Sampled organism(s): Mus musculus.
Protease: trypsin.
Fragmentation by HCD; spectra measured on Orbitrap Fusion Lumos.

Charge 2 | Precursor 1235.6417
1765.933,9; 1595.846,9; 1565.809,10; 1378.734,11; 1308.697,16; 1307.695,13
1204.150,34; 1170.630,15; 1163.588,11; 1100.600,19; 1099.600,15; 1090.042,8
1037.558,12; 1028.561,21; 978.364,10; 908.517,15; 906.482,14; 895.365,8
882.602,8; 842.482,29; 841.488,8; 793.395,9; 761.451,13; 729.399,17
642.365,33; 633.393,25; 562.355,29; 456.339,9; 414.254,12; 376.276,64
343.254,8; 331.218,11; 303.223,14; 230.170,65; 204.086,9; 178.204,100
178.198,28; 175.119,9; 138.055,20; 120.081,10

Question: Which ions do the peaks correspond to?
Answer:
ion	m/z
y1	376.276
y2	562.355
y3	633.393
y4	761.451
y5	908.517
y6	1037.558
y9	1307.695
y10	1378.734
b1	331.218
b5	793.395
b6	906.482
b8	1163.588
b2-CH4SO	414.254
b4-CH4SO	642.365
b5-CH4SO	729.399
b6-CH4SO	842.482
b7-CH4SO	1028.561
b8-CH4SO	1099.600
b9-CH4SO	1170.630
a1	303.223
F immonium	120.081
intact tag	230.170
b8-CH4SO M+1	1100.600
y9 M+1	1308.697

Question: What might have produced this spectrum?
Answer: (tmt)-TM(ox)LDSLWAAAQEFQAWK(tmt) (prob. 99%)

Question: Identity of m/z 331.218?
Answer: For m/z 331.218, the assignment is b1: the first residue (T), charge 1+.